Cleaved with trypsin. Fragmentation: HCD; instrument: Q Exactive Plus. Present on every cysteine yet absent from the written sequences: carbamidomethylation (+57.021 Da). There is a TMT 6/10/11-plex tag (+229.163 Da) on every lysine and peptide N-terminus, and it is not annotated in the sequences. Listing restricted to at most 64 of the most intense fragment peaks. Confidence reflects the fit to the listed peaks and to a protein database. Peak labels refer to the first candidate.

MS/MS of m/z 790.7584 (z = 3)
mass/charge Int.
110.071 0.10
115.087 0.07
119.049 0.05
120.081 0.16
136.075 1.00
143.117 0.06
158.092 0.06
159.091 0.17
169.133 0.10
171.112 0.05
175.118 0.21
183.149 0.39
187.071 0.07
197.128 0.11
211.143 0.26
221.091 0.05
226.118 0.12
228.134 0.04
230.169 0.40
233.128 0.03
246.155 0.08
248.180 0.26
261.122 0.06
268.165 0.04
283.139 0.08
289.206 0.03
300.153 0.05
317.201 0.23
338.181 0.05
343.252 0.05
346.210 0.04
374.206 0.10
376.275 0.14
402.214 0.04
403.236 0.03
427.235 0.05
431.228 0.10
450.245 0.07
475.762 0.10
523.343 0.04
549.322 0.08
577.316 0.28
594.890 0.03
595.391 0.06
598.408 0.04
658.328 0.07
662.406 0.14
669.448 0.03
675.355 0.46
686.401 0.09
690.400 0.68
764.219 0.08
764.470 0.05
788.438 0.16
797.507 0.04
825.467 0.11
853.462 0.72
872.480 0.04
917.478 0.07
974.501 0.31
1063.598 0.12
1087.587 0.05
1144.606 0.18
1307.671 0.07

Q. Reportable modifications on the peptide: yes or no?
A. Nope.

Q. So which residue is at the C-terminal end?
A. That is arginine (R).

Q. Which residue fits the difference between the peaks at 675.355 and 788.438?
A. The spacing comes out at 113.083. That corresponds to leucine or isoleucine (L/I), residue mass 113.084.

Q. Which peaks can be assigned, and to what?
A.
* 175.118 = y1
* 246.155 = y2
* 450.245 = y4
* 675.355 = y6
* 338.181 = y6^2
* 788.438 = y7
* 917.478 = y8
* 974.501 = y9
* 1087.587 = y10
* 1144.606 = y11
* 1307.671 = y12
* 317.201 = b1
* 577.316 = b3
* 690.400 = b4
* 853.462 = b5
* 1063.598 = b7
* 158.092 = y1-NH3
* 658.328 = y6-NH3
* 289.206 = a1
* 549.322 = a3
* 662.406 = a4
* 825.467 = a5
* 143.117 = internal GL-CO
* 171.112 = internal GL
* 183.149 = internal PL-CO
* 187.071 = internal GE
* 211.143 = internal PL
* 221.091 = internal YG
* 226.118 = internal PQ
* 228.134 = internal GLG
* 233.128 = internal PY-CO
* 261.122 = internal PY
* 283.139 = internal PQG
* 300.153 = internal LGE
* 374.206 = internal PYL
* 431.228 = internal PLYG
* 120.081 = imm(F)
* 136.075 = imm(Y)
* 230.169 = intact tag

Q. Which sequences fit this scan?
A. SPYLYPLYGLGELPQGFAR
Estimated confidence: confident, 99%

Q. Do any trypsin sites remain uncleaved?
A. Zero missed sites.

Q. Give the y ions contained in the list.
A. y1, y2, y4, y6, y7, y8, y9, y10, y11 and y12.

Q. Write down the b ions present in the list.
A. b1, b3, b4, b5 and b7.